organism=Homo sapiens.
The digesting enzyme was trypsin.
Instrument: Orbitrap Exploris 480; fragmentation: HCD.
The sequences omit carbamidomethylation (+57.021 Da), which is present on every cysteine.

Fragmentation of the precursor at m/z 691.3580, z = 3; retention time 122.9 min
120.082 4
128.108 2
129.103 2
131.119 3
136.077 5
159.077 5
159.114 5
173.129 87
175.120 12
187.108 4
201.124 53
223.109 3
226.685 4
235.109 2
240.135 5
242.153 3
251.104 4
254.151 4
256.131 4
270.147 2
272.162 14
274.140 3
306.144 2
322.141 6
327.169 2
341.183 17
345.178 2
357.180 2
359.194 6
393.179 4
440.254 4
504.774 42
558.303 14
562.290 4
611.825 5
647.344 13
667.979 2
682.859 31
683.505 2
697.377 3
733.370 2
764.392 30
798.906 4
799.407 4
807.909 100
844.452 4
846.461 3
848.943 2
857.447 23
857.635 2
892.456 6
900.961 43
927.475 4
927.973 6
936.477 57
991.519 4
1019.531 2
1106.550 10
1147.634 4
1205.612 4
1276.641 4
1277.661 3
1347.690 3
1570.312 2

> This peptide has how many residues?
It contains 19 residues.

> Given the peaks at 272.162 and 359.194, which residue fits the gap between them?
The residue matching the gap of 87.032 is serine (S), residue mass 87.032.

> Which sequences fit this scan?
{"SLASVSYAAVDFFRPSAQR": 0.99}

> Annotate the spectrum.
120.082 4 imm(F)
128.108 2 unassigned
129.103 2 unassigned
131.119 3 unassigned
136.077 5 imm(Y)
159.077 5 int AS
159.114 5 int SV-CO
173.129 87 a2
175.120 12 y1
187.108 4 int SV
201.124 53 b2
223.109 3 int SY-CO
226.685 4 unassigned
235.109 2 int YA
240.135 5 unassigned
242.153 3 int AAV
251.104 4 int SY
254.151 4 b3-H2O
256.131 4 int PSA
270.147 2 unassigned
272.162 14 b3
274.140 3 int SVS
306.144 2 int YAA
322.141 6 int SYA
327.169 2 unassigned
341.183 17 b4-H2O
345.178 2 int ASVS
357.180 2 int AAVD
359.194 6 b4
393.179 4 int SYAA
440.254 4 b5-H2O
504.774 42 y8²⁺
558.303 14 y5
562.290 4 y9²⁺
611.825 5 y10²⁺
647.344 13 y11²⁺
667.979 2 unassigned
682.859 31 y12²⁺
683.505 2 unassigned
697.377 3 y6-NH3
733.370 2 unassigned
764.392 30 y13²⁺
798.906 4 y14-H2O²⁺
799.407 4 y14-H2O²⁺ iso1
807.909 100 y14²⁺
844.452 4 y7-NH3
846.461 3 unassigned
848.943 2 unassigned
857.447 23 y15²⁺
857.635 2 unassigned
892.456 6 unassigned
900.961 43 y16²⁺
927.475 4 y17-H2O²⁺
927.973 6 y17-NH3²⁺
936.477 57 y17²⁺
991.519 4 y8-NH3
1019.531 2 unassigned
1106.550 10 y9-NH3
1147.634 4 unassigned
1205.612 4 y10-NH3
1276.641 4 y11-NH3
1277.661 3 unassigned
1347.690 3 y12-NH3
1570.312 2 unassigned

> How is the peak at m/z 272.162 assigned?
m/z 272.162 is due to b3, that is, the first 3 residues (SLA), charge 1+.

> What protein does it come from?
ATP-dependent RNA helicase DDX50 (DDX50, Q9BQ39), residues 533 to 551.

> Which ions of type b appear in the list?
b2, b3 and b4.